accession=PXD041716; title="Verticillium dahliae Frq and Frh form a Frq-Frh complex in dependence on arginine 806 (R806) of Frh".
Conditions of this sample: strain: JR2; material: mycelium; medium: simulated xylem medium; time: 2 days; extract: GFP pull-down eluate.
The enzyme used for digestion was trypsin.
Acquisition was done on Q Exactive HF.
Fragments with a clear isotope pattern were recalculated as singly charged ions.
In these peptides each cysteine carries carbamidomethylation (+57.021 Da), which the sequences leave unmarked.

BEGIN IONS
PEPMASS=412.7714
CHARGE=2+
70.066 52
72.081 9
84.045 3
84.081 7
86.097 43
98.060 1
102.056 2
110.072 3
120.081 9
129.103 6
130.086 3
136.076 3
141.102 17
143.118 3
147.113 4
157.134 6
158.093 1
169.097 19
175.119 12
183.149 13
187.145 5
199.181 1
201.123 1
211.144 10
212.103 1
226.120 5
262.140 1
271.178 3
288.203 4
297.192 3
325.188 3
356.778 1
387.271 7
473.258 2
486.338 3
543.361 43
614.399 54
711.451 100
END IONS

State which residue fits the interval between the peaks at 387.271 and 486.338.
Spacing 99.067 -> valine (V), residue mass 99.068.

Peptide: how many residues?
It contains 8 residues.

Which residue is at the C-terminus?
R (arginine).

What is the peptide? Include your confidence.
LPAGVVLR
Estimated probability: 0.99

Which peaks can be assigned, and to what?
70.066: immonium P; 72.081: immonium V; 86.097: immonium L/I; 141.102: internal PA-CO; 158.093: y1-NH3; 169.097: internal PA; 175.119: y1; 183.149: a2; 211.144: b2; 226.120: internal PAG; 271.178: y2-NH3; 288.203: y2; 325.188: internal PAGV; 387.271: y3; 486.338: y4; 543.361: y5; 614.399: y6; 711.451: y7

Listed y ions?
y1, y2, y3, y4, y5, y6 and y7.

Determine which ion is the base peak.
The ion y7 gives the peak at m/z 711.451; it corresponds to the last 7 residues (PAGVVLR), charge 1+.

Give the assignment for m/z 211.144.
At m/z 211.144: b2, corresponding to the first 2 residues (LP), charge 1+.